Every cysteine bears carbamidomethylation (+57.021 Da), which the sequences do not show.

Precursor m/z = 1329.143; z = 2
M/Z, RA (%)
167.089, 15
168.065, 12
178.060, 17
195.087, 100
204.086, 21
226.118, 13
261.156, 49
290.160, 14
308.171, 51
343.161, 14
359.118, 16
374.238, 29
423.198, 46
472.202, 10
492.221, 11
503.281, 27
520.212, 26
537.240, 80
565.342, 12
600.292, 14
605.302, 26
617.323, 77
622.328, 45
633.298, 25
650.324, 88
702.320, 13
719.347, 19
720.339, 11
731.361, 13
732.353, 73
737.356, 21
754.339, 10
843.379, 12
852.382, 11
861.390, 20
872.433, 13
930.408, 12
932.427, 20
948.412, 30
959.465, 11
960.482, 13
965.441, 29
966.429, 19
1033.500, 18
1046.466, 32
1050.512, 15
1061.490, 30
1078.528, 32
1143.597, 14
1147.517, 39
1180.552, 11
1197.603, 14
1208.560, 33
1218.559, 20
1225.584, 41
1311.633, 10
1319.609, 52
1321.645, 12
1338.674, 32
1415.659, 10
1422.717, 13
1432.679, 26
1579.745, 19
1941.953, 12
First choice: GHLDNISNNLFLTATNAEN[Deamidated]NELNK
Est. probability: 0.98
Mods: deamidation on N19 | Formula: C112H177N33O42 | Monoisotopic mass: 2656.2729 Da | Share of listed intensity explained: 80% | Bonds covered: 20 of 23 | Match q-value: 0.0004 | Source protein: aconitate hydratase (g.37025, A0A1B6G2I2) | Precursor neutral mass: 2656.271 Da | Order not fixed by the main ion series: G1-H2, N23-K24
Fragment matches: {"261.16": "y2", "374.24": "y3", "503.28": "y4", "617.32": "y5", "732.35": "y6", "861.39": "y7", "932.43": "y8", "1046.47": "y9", "1147.52": "y10", "1218.56": "y11", "1319.61": "y12", "1432.68": "y13", "1579.75": "y14", "195.09": "b2", "308.17": "b3", "423.20": "b4", "537.24": "b5", "650.32": "b6", "737.36": "b7", "965.44": "b9", "1078.53": "b10", "1225.58": "b11", "1338.67": "b12", "600.29": "y5-NH3", "843.38": "y7-H2O", "1415.66": "y13-NH3", "290.16": "b3-H2O", "520.21": "b5-NH3", "633.30": "b6-NH3", "719.35": "b7-H2O", "720.34": "b7-NH3", "948.41": "b9-NH3", "1061.49": "b10-NH3", "1208.56": "b11-NH3", "1321.65": "b12-NH3", "622.33": "a6", "1197.60": "a11", "343.16": "internal LDN", "359.12": "internal EN[Deamidated]N", "472.20": "internal N[Deamidated]NEL"}

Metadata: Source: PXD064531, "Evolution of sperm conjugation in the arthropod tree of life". The sample: organism: Cuerna striata; material: spermatostyles (pooled from several males); extract: SDS-PAGE gel slice, in-gel tryptic digest; fraction: gel slice 2. The proteins underwent trypsin digestion. Instrument = Orbitrap Fusion Lumos.